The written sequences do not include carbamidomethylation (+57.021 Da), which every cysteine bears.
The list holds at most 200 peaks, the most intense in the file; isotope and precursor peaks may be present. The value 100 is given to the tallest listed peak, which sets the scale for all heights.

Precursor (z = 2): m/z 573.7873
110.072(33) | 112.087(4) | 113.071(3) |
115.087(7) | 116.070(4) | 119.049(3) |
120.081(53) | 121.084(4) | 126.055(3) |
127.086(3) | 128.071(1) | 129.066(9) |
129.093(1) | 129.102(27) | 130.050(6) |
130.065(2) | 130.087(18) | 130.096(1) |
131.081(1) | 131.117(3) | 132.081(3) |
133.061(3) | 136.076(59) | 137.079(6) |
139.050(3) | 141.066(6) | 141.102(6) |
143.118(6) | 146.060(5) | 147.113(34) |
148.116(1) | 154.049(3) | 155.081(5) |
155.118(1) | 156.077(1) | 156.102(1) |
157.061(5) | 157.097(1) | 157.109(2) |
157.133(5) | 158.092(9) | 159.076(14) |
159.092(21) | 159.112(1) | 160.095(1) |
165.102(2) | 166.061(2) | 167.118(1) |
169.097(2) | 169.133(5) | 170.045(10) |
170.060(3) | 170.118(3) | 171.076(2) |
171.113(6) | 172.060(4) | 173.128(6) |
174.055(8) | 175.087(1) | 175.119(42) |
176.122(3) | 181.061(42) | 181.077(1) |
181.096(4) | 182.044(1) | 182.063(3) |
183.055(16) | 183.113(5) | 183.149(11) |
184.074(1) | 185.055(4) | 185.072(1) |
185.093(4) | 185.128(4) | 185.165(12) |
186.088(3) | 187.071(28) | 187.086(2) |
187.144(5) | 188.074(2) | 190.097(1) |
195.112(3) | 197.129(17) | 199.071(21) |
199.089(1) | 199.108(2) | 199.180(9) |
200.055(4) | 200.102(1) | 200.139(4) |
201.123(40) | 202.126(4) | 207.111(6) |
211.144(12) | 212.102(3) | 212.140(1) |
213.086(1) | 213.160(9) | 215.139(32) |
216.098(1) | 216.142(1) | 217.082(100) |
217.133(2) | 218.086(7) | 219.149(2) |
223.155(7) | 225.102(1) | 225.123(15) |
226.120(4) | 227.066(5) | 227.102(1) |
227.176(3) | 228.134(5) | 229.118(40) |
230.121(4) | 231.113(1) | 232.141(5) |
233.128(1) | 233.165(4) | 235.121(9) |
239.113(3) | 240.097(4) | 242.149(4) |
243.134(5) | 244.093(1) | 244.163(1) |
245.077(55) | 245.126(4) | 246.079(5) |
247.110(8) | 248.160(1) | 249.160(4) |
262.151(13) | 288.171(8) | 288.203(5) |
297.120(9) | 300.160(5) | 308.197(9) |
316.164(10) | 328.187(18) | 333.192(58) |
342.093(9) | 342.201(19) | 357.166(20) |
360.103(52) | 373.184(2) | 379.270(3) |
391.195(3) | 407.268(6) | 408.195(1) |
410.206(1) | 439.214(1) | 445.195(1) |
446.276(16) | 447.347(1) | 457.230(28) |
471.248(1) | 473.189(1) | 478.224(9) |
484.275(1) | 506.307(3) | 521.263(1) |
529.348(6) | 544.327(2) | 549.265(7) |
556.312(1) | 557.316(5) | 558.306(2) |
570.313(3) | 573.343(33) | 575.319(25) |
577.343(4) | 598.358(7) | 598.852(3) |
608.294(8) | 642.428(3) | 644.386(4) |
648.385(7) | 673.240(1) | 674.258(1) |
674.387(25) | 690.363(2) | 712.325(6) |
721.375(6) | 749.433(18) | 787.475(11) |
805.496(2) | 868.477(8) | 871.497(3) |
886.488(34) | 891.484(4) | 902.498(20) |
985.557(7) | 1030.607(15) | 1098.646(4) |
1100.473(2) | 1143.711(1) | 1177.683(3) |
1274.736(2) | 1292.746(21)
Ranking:
- DEDLVEIWK (confidence 0.99)
Modified residues: none
Formula: C52H79N11O18
Precursor mass error: -0.4 ppm
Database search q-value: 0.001
Measured neutral mass: 1145.560 Da
What each peak is: 217.082 [a2]; 333.192 [y2]; 245.077 [b2]; 360.103 [b3]; 147.113 [y1]; 457.230 [int EDLV]; 129.102 [y1-H2O]; 674.387 [y5]; 159.092 [imm W]; 902.498 [y7]; 342.201 [int LVE]; 328.187 [int DLV]; 130.087 [y1-NH3]; 446.276 [y3]; 787.475 [y6]; 316.164 [y2-NH3]; 342.093 [b3-H2O]; 218.086 [a2 M+1]; 246.079 [b2 M+1]; 227.066 [b2-H2O]; 160.095 [imm W M+1]; 148.116 [y1 M+1]; 445.195 [a4]; 473.189 [b4]

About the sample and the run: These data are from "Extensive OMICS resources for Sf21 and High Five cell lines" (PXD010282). Species listed for the study: Spodoptera frugiperda and Trichoplusia ni. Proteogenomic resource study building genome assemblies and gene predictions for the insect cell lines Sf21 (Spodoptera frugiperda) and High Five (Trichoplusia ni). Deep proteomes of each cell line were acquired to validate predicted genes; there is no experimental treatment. Experimental condition: strain: Sf21; material: cells; extract: tryptic peptides, high pH reversed-phase prefractionated; method: MaxQuant Andromeda peak list, HCD FTMS. The digestion used trypsin. Multiply charged fragments may be listed at their singly charged m/z, since the data were charge-deconvoluted.